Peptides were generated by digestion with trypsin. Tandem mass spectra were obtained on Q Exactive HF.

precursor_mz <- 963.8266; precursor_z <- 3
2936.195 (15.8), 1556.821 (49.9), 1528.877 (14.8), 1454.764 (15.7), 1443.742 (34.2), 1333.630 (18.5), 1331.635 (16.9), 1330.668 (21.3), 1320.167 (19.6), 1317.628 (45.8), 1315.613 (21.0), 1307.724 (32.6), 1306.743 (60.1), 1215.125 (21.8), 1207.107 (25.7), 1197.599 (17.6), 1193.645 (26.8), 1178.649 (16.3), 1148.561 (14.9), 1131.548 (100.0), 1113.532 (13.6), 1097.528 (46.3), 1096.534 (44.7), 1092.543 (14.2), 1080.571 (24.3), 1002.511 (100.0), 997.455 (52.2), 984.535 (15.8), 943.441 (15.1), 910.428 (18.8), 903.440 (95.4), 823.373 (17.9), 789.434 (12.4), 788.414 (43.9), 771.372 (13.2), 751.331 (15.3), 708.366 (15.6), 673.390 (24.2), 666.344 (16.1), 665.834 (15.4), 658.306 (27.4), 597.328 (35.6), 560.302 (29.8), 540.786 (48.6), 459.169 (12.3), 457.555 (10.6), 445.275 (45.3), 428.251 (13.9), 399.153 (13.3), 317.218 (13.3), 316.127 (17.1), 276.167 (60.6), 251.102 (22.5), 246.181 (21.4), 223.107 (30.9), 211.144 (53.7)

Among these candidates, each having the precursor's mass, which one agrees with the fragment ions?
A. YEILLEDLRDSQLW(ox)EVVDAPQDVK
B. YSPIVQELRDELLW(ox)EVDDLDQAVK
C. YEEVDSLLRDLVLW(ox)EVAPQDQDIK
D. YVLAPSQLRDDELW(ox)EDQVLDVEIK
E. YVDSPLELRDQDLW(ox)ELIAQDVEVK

(B)

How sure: high, 90%
Assigned peaks: 1002.511 (y9+); 1131.548 (y10+); 903.440 (y8+); 211.144 (internal PI); 1556.821 (b13+); 445.275 (y4+); 788.414 (y7+); 1443.742 (b12+); 223.107 (a2+); 560.302 (b5+); 658.306 (y11-H2O++); 673.390 (y6+); 251.102 (b2+); 1215.125 (y20++); 246.181 (y2+); 1330.668 (b11+); 1315.613 (y11-H2O+); 1320.167 (y22++); 1333.630 (y11+); 665.834 (b11++); 1092.543 (y18-H2O++); 428.251 (y4-NH3+); 1113.532 (y10-H2O+); 317.218 (y3+); 459.169 (internal EVDD)